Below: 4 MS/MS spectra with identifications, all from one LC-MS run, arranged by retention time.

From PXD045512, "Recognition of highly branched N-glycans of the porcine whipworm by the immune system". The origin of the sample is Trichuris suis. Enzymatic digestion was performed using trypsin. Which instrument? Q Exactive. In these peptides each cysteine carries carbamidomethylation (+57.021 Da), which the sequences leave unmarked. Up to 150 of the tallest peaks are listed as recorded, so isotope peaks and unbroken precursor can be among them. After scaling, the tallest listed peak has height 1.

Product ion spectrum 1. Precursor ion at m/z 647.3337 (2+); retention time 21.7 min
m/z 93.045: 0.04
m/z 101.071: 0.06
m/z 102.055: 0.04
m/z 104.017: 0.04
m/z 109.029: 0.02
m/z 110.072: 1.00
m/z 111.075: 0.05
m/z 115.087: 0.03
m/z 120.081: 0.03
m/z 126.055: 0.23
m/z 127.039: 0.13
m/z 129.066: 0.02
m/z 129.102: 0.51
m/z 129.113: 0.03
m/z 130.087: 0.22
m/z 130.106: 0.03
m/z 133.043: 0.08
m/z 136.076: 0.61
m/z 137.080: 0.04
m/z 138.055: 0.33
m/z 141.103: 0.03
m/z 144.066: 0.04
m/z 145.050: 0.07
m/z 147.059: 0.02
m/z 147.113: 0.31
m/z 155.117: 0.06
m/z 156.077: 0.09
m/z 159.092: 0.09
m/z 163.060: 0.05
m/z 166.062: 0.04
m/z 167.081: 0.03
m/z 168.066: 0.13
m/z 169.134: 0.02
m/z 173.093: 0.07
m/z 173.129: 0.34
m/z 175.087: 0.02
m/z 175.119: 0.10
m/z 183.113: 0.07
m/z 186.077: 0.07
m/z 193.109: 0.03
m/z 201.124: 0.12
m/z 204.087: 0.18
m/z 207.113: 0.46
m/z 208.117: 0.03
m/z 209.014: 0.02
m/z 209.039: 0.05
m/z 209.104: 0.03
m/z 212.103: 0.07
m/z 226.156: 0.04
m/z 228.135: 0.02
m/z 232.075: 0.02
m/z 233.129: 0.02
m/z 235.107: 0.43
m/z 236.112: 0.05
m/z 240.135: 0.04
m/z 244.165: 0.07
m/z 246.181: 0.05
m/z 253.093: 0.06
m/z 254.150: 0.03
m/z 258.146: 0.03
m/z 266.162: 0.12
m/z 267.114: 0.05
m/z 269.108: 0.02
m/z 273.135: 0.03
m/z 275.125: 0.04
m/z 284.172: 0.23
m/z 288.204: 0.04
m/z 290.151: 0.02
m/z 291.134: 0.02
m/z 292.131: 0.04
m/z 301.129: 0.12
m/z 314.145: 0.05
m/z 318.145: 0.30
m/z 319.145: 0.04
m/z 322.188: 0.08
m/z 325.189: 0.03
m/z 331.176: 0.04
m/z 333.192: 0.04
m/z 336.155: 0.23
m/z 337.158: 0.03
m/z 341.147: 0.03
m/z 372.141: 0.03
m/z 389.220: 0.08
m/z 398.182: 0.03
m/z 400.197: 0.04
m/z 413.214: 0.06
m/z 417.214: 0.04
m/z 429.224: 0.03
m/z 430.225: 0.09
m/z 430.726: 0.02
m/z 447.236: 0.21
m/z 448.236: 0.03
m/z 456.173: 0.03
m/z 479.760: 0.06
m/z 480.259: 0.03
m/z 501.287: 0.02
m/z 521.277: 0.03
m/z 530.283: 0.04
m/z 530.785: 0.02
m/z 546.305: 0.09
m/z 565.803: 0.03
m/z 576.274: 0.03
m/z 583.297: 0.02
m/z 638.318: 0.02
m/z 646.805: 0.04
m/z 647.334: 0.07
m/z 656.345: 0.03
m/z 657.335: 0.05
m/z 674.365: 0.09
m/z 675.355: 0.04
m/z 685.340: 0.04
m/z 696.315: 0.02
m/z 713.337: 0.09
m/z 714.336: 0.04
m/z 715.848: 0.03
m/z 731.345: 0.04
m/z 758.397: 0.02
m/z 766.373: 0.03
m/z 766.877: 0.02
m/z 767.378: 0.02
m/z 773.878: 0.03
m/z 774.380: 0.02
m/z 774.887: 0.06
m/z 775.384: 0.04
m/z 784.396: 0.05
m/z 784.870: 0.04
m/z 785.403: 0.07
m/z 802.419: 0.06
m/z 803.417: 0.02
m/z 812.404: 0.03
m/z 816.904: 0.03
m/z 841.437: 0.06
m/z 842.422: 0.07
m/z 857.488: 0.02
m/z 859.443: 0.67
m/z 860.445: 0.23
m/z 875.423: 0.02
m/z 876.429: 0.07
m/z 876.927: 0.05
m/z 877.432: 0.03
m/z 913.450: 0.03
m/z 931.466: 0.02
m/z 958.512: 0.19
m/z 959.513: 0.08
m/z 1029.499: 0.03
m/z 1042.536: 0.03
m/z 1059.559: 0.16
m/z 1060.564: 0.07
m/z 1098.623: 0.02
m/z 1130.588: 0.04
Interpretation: YATVGQQVYHK
How sure: 99%
Assignments:
y1: 147.113
y2: 284.172
y3: 447.236
y4: 546.305
y5: 674.365
y6: 802.419
y7: 859.443
y7++: 430.225
y8: 958.512
y8++: 479.760
y9: 1059.559
y9++: 530.283
y10: 1130.588
y10++: 565.803
b2: 235.107
b3: 336.155
y1-H2O: 129.102
y1-NH3: 130.087
y2-H2O: 266.162
y3-H2O: 429.224
y5-NH3: 657.335
y7-NH3: 842.422
y9-NH3: 1042.536
y9-H2O++: 521.277
b3-H2O: 318.145
b4-H2O: 417.214
a2: 207.113
parent++: 647.334
int. AT: 173.093
int. TV-CO: 173.129
int. TV-H2O: 183.113
int. TV: 201.124
int. QV: 228.135
int. TVG-H2O: 240.135
int. TVG: 258.146
int. YH-CO: 273.135
int. YH: 301.129
int. GQQ: 314.145
int. VYH: 400.197
int. VGQQ: 413.214
imm(Q): 101.071
imm(H): 110.072
imm(Y): 136.076
imm(H) iso1: 111.075
y1-H2O iso1: 130.106
imm(Y) iso1: 137.080
a2 iso1: 208.117
b2 iso1: 236.112
b3-H2O iso1: 319.145
b3 iso1: 337.158
y7++ iso1: 430.726
y3 iso1: 448.236
y8++ iso1: 480.259
y9++ iso1: 530.785
y6 iso1: 803.417
y7 iso1: 860.445
y8 iso1: 959.513
y9 iso1: 1060.564

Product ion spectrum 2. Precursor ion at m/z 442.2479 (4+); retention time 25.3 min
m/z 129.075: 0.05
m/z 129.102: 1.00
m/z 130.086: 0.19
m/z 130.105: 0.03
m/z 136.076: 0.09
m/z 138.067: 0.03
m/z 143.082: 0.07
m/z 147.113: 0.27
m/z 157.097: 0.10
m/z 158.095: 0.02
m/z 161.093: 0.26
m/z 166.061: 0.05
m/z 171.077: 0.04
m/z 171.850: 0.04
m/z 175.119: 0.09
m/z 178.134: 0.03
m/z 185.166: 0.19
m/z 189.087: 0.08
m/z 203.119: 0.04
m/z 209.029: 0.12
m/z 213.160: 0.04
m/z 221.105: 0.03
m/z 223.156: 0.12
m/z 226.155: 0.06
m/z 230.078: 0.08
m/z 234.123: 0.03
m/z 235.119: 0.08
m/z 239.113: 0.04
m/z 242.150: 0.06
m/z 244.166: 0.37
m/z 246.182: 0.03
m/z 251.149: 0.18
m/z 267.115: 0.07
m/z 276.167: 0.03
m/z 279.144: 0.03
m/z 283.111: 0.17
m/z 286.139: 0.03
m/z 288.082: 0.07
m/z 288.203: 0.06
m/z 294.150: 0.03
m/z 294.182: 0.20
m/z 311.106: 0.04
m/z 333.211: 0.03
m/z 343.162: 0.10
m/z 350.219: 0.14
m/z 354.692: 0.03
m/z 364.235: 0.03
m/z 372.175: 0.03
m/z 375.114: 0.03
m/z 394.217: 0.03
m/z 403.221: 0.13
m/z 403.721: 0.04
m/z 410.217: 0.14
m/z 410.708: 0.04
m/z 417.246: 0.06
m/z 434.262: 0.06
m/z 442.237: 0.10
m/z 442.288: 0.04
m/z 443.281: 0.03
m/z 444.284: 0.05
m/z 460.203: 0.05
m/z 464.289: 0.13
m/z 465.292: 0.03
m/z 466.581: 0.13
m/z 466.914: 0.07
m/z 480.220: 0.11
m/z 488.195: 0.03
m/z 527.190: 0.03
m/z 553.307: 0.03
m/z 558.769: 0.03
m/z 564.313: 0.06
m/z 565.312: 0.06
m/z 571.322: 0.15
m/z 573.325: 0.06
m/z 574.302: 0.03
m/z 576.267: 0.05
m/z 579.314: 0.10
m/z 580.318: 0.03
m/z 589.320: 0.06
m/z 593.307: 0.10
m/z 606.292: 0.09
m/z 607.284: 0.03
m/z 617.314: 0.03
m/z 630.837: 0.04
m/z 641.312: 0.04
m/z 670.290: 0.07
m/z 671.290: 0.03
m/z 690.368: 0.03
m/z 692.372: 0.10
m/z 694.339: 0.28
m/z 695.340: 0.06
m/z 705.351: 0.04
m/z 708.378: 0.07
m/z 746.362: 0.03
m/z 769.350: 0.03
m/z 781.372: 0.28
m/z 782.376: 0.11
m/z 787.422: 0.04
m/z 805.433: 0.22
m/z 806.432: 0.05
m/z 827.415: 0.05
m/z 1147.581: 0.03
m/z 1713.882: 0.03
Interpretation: GVVLHINDIPHHTSVK
How sure: 99%
Assignments:
y1: 147.113
y2: 246.182
y3: 333.211
y4: 434.262
y5: 571.322
y6: 708.378
y6++: 354.692
y7: 805.433
y7++: 403.221
y10: 1147.581
y10++: 574.302
y11++: 630.837
y12+++: 466.581
b2: 157.097
y1-NH3: 130.086
y5-H2O: 553.307
y6-H2O: 690.368
y7-H2O: 787.422
y7-H2O++: 394.217
b11-H2O++: 589.320
a2: 129.102
int. IND: 343.162
int. VLH: 350.219
int. LHI: 364.235
int. HIND: 480.220
a2 iso1: 130.105
y7++ iso1: 403.721
y12+++ iso1: 466.914
y7 iso1: 806.432

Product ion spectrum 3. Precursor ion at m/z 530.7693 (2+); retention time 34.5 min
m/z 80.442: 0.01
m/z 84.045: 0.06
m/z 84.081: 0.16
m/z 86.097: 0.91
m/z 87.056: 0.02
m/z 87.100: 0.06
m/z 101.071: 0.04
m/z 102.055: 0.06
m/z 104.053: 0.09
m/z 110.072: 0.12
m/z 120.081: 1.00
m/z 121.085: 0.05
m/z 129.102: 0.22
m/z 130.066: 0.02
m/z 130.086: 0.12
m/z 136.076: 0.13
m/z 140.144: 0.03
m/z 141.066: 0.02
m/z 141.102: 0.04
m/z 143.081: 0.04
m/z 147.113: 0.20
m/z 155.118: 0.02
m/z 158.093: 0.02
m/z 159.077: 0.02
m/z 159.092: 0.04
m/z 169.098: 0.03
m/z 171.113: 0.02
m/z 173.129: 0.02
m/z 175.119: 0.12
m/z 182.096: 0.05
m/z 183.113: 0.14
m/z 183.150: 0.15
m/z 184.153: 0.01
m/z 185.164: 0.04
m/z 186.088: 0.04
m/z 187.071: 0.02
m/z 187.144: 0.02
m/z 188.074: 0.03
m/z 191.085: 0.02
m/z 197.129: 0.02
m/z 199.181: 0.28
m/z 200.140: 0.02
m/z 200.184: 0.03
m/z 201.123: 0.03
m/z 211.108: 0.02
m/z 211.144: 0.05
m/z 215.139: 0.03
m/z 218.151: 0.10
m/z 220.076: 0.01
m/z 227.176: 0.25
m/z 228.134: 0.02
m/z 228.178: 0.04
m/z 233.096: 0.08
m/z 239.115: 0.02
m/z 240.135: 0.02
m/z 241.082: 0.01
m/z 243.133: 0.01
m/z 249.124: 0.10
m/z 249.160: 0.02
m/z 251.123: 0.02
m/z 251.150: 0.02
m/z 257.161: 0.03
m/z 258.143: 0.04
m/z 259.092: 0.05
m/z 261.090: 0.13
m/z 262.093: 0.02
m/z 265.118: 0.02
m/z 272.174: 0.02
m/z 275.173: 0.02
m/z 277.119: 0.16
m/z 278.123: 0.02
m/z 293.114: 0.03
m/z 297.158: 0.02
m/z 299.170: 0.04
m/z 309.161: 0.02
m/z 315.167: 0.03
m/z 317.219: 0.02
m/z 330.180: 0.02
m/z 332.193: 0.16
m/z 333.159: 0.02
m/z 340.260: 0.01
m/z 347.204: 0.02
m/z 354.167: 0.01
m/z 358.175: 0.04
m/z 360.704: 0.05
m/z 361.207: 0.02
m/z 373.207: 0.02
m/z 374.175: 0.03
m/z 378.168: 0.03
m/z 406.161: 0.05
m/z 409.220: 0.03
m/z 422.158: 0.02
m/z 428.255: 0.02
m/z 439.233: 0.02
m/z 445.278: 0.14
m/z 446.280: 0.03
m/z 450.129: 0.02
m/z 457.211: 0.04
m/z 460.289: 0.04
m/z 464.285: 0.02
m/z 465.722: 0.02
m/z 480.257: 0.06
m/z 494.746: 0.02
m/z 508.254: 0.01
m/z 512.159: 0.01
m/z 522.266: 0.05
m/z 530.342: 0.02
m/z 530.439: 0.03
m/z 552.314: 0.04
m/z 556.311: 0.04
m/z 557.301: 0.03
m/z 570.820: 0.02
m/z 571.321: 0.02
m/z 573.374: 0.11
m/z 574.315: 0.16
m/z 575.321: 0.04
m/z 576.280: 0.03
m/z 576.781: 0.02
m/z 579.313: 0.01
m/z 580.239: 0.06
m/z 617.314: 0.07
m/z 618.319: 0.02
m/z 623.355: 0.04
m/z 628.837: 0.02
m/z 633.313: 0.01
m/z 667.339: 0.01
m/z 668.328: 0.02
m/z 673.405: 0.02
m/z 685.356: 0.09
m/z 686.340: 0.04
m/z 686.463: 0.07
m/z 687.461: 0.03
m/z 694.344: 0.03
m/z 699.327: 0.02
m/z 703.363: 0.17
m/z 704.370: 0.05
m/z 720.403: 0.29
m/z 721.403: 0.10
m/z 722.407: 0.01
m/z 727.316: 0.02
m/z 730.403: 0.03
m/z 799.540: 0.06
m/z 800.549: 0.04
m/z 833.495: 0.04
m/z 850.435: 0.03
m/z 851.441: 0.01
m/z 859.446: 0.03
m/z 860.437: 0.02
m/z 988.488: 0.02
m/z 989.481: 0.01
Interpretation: (pyro)-QVFEELGQK
How sure: 99%
Assignments:
y1: 147.113
y2: 275.173
y3: 332.193
y4: 445.278
y5: 574.315
y6: 703.363
y7: 850.435
b2: 211.108
b3: 358.175
y1-H2O: 129.102
y1-NH3: 130.086
y2-H2O: 257.161
y2-NH3: 258.143
y3-NH3: 315.167
y4-NH3: 428.255
y5-H2O: 556.311
y6-H2O: 685.356
y6-NH3: 686.340
a1: 84.045
a2: 183.113
a3: 330.180
int. GQ-CO: 158.093
int. LG: 171.113
int. GQ: 186.088
int. EL-CO: 215.139
int. EE-H2O: 241.082
int. EL: 243.133
int. FE-CO: 249.124
int. EE: 259.092
int. FE: 277.119
int. LGQ: 299.170
int. FEE: 406.161
imm(K-NH3): 84.081
imm(L/I): 86.097
imm(Q): 101.071
imm(E): 102.055
imm(F): 120.081
imm(L/I) iso1: 87.100
imm(F) iso1: 121.085
int. FE iso1: 278.123
y4 iso1: 446.280
y5 iso1: 575.321
y6 iso1: 704.370
y7 iso1: 851.441

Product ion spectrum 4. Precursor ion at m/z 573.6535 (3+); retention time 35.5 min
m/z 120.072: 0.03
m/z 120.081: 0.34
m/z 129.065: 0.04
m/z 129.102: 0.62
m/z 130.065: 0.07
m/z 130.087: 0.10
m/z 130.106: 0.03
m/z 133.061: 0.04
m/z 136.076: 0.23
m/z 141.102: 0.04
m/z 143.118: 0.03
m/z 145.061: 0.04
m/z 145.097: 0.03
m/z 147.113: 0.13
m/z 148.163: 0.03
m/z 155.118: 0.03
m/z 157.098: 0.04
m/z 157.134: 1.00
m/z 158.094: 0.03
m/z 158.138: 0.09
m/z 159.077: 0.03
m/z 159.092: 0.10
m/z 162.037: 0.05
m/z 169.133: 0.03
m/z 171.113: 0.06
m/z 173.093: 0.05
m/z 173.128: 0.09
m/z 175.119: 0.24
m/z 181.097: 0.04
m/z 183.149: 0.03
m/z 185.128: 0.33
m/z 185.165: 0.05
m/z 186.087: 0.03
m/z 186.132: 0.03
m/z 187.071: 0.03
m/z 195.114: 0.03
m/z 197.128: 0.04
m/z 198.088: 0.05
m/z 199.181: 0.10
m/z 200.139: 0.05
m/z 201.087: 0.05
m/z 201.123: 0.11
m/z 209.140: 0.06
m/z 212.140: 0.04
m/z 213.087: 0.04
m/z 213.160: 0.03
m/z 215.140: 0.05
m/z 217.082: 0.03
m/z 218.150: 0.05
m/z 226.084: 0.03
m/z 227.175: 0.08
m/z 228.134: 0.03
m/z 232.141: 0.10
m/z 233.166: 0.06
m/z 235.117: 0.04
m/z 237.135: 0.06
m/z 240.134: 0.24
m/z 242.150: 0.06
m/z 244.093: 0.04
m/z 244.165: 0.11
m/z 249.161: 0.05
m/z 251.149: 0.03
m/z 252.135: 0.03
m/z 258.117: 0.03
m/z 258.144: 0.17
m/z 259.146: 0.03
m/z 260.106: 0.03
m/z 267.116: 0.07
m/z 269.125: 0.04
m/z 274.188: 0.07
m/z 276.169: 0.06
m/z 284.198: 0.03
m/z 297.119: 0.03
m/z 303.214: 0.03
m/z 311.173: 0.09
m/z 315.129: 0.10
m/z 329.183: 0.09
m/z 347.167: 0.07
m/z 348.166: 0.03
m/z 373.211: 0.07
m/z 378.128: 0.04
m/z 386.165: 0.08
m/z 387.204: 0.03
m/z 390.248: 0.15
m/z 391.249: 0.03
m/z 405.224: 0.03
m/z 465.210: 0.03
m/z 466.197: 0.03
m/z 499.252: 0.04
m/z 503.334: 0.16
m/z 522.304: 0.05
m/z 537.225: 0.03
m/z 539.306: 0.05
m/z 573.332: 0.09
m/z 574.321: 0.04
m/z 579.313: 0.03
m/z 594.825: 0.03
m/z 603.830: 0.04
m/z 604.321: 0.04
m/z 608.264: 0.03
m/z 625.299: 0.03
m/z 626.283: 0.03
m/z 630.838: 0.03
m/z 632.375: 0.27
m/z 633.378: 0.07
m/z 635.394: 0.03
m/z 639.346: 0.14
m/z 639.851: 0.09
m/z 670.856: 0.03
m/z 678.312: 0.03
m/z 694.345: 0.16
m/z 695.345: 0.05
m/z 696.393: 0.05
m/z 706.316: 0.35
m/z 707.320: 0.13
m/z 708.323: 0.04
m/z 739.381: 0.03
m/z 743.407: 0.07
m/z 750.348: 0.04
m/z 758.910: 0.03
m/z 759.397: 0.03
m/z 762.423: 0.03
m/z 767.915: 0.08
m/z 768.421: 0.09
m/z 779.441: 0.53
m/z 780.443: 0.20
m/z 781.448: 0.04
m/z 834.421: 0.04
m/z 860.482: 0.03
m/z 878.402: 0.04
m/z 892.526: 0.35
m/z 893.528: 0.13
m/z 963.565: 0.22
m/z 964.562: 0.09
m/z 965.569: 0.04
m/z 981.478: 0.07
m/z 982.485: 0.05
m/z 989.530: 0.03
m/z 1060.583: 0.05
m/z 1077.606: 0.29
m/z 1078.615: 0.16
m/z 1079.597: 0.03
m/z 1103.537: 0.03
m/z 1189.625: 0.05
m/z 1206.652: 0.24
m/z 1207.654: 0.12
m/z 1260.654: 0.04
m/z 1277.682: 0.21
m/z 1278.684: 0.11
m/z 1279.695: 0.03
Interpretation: ALGSIAENALFEISKR
How sure: 99%
Assignments:
y1: 175.119
y2: 303.214
y3: 390.248
y4: 503.334
y5: 632.375
y6: 779.441
y7: 892.526
y8: 963.565
y9: 1077.606
y9++: 539.306
y10: 1206.652
y10++: 603.830
y11: 1277.682
y11++: 639.346
y14++: 767.915
b2: 185.128
b3: 242.150
b4: 329.183
y1-NH3: 158.094
y6-NH3: 762.423
y9-NH3: 1060.583
y10-NH3: 1189.625
y10-H2O++: 594.825
y11-NH3: 1260.654
y11-NH3++: 630.838
y14-H2O++: 758.910
y14-NH3++: 759.397
b4-H2O: 311.173
a2: 157.134
int. LG-CO: 143.118
int. GS: 145.061
int. LG: 171.113
int. AE-CO: 173.093
int. SI-CO: 173.128
int. NA: 186.087
int. AE: 201.087
int. SI: 201.123
int. EN-H2O: 226.084
int. LGS-H2O: 240.134
int. EN: 244.093
int. LGS: 258.144
int. AEN-H2O: 297.119
int. AEN: 315.129
int. AENA: 386.165
imm(F): 120.081
a2 iso1: 158.138
b2 iso1: 186.132
int. LGS iso1: 259.146
y3 iso1: 391.249
y5 iso1: 633.378
y11++ iso1: 639.851
y14++ iso1: 768.421
y6 iso1: 780.443
y6 iso2: 781.448
y7 iso1: 893.528
y8 iso1: 964.562
y8 iso2: 965.569
y9 iso1: 1078.615
y10 iso1: 1207.654
y11 iso1: 1278.684
y11 iso2: 1279.695